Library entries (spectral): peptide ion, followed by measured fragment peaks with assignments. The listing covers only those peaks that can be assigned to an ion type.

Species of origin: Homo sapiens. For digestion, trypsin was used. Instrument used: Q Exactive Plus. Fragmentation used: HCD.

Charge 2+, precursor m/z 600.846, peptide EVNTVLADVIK
102.06 : 248 (a1)
129.10 : 528 (y1-H2O)
130.09 : 339 (y1-NH3)
147.11 : 515 (y1)
201.12 : 1000 (a2)
229.12 : 233 (b2)
260.20 : 233 (y2)
399.22 : 112 (internal VLAD)
474.29 : 90 (y4)
545.33 : 219 (y5)
658.41 : 600 (y6)
757.48 : 282 (y7)
972.57 : 312 (y9)
Est. probability: 0.99

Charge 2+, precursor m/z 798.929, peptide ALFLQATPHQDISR
110.07 : 290 (imm(H))
120.08 : 607 (imm(F))
157.13 : 166 (a2)
175.12 : 356 (y1)
185.13 : 345 (b2)
201.12 : 104 (internal IS)
242.15 : 97 (internal LQ)
261.16 : 111 (internal LF)
332.20 : 633 (b3)
375.24 : 96 (y3)
852.44 : 1000 (y7)
953.47 : 450 (y8)
1024.52 : 648 (y9)
1135.56 : 120 (y10-NH3)
1152.57 : 355 (y10)
1265.67 : 150 (y11)
Est. probability: 0.99